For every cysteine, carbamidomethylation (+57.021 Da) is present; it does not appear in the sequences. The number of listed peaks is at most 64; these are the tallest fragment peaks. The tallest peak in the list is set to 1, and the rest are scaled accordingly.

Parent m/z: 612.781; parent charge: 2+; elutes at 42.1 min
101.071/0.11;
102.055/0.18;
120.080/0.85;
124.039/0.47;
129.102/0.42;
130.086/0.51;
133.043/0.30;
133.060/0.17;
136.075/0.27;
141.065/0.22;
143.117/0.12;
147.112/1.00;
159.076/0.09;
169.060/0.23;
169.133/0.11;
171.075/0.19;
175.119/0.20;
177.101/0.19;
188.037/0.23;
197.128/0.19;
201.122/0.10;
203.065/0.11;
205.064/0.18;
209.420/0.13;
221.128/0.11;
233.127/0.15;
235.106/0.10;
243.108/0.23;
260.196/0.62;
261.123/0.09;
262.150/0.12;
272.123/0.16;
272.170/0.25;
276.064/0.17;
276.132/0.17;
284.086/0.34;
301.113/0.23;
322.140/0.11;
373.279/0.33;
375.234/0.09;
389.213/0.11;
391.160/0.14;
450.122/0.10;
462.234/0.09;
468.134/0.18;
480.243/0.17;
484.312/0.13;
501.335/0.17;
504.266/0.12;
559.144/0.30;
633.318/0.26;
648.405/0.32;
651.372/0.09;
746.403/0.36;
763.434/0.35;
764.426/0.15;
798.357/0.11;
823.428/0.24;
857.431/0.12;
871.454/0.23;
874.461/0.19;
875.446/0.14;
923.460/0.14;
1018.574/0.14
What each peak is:
m/z 147.11: y1
m/z 120.08: imm(F)
m/z 260.20: y2
m/z 130.09: y1-NH3
m/z 129.10: y1-H2O
m/z 746.40: y6-NH3
m/z 763.43: y6
m/z 284.09: b3-H2O
m/z 373.28: y3
m/z 648.41: y5
m/z 133.04: imm(C(cam))
m/z 559.14: b5-H2O
m/z 169.06: b2-H2O
m/z 102.06: a1
m/z 276.13: internal-FQ
m/z 276.06: internal-DC
m/z 501.34: y4
m/z 391.16: internal-DFQ
m/z 923.46: y7
m/z 484.31: y4-NH3
m/z 101.07: imm(Q)
m/z 462.23: y7(2+)
m/z 159.08: a2
Candidate sequences:
- EGDCDFQLLK: firm
Elemental formula: C52H81N13O19S
Calculated monoisotopic mass: 1223.5492 Da
Share of listed intensity explained: 52%
Bond coverage: 7 of 9
From protein: Alpha-2-HS-glycoprotein (AHSG, P02765)
Protein positions: 111-120
Taxon: Homo sapiens
Specificity: one end was not made by the enzyme
Residues whose order the peaks leave open: E1-D3

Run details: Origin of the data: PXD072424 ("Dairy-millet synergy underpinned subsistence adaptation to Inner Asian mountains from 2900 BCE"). The sample was obtained from Homo sapiens. Sample details: material: dental calculus; extract: EDTA demineralization, FASP tryptic digest. The proteins had been digested by trypsin. Data were collected on Q Exactive HF.